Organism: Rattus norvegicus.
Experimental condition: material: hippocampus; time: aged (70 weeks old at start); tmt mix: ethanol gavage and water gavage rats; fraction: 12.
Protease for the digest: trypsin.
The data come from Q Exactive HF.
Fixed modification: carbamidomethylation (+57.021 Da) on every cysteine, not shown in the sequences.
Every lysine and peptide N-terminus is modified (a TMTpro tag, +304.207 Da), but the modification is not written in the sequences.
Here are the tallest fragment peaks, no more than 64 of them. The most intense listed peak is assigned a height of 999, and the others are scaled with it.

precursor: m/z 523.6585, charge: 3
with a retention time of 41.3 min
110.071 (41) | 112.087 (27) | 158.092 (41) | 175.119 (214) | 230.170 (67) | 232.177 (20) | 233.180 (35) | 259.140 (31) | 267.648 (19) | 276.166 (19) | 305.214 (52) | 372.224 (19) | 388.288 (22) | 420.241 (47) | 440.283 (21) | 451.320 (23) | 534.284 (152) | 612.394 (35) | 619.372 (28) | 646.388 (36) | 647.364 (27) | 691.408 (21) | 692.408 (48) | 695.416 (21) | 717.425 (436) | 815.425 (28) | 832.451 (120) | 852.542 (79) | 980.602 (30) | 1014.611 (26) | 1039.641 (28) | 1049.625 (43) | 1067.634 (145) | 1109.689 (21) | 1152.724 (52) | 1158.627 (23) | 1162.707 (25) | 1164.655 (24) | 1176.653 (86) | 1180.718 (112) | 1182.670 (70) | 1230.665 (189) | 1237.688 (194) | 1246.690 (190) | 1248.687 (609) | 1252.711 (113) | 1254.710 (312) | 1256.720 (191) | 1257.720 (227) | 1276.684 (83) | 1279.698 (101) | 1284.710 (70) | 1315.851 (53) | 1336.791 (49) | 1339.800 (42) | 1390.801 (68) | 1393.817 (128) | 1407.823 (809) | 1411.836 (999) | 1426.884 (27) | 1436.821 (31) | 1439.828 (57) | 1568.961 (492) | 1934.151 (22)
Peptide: KN(+0.98)AGSLLTR
Confidence: 99%
Error: -0.4 ppm
Share of listed intensity explained: 27%
Bond coverage: 8 of 8
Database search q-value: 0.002
Peak annotations: 175.119 y1, 276.166 y2, 646.388 y6, 717.425 y7, 832.451 y8, 852.542 b2, 980.602 b4, 1067.634 b5, 1180.718 b6, 158.092 y1-NH3, 259.140 y2-NH3, 372.224 y3-NH3, 815.425 y8-NH3, 1049.625 b5-H2O, 1162.707 b6-H2O, 1039.641 a5, 1152.724 a6, 1568.961 parent, 112.087 immonium R-NH3, 305.214 whole tag